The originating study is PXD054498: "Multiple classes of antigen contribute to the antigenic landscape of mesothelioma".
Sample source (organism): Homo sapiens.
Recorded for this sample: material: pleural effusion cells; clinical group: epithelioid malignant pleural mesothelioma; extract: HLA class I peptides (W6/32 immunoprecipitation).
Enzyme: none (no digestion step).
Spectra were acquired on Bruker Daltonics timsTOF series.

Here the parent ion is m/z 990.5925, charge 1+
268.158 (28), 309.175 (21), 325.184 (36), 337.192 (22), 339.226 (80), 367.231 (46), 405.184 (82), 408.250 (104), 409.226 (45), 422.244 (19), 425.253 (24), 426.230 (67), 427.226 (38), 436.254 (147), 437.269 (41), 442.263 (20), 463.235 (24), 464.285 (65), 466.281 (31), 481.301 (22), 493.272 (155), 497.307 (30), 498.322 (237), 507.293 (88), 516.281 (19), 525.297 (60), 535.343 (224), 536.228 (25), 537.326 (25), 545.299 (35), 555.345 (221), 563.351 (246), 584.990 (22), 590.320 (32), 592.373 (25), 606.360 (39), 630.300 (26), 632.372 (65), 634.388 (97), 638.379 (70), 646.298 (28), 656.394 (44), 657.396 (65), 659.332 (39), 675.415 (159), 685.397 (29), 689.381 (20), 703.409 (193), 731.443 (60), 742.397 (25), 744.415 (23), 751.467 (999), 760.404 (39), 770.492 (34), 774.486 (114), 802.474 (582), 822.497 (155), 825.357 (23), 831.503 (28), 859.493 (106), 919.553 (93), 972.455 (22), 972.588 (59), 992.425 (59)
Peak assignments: 498.322 (y_5), 555.345 (y_6), 751.467 (y_8), 822.497 (y_9), 919.553 (y_10), 436.254 (b_5), 493.272 (b_6), 590.320 (b_7), 703.409 (b_8), 802.474 (b_9), 859.493 (b_10), 685.397 (b_8-H2O), 408.250 (a_5), 675.415 (a_8), 774.486 (a_9), 831.503 (a_10), 972.588 (prec-H2O), 268.158 (int. APV), 325.184 (int. APVG), 367.231 (int. VGPL), 464.285 (int. PVGPL), 563.351 (int. PVGPLV)
Proposed sequence: APAPVGPLVGL (99%)
Mods: none | Formula: C47H79N11O12 | Bonds covered: 9 of 10 | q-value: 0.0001 | Protein: Disabled homolog 2 (DAB2, P98082) | Precursor neutral mass: 989.585 Da | Order not fixed by the main ion series: P4-V5